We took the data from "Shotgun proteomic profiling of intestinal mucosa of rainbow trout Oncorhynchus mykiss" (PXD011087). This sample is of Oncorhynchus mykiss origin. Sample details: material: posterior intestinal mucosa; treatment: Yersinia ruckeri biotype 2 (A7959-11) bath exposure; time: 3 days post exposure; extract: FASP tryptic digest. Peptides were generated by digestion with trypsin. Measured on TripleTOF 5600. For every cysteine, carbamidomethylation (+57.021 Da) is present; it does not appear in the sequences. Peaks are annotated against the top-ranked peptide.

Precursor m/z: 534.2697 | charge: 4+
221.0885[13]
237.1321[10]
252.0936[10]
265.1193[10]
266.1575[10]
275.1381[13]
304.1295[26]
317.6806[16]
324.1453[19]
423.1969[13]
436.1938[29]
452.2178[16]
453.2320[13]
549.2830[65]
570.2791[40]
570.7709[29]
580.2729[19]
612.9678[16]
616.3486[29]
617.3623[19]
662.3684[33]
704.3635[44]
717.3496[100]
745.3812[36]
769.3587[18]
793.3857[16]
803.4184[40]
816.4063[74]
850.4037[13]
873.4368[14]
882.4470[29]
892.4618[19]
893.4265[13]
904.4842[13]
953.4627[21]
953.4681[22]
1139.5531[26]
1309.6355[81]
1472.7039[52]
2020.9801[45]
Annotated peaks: 452.2178 = y3 +NYR, 580.2729 = y4 +Q, 717.3496 = y5 +H, 816.4063 = y6 +V, 953.4681 = y7 +H, 1139.5531 = y9 +GE, 570.2791 = y9++, 1309.6355 = y11 +GL, 1472.7039 = y12 +Y, 793.3857 = y13++ +I, 850.4037 = y14++ +N, 612.9678 = y15+++ +H, 2020.9801 = y17 +PS, 549.2830 = b5, 275.1381 = b5++, 662.3684 = b6 +I, 882.4470 = b8 +YG, 953.4627 = y16-H2O++, 423.1969 = internal-GEHV, 436.1938 = internal-PSHN
Proposed peptide: LPSHNIYGLGEHVHQNYR [very strong]
PTMs: none
Precursor error: -0.3 ppm
Matched intensity: 64%
Observed mass: 2133.050 Da
Residues the ladder does not order: P2-S3, G10-E11, N16-R18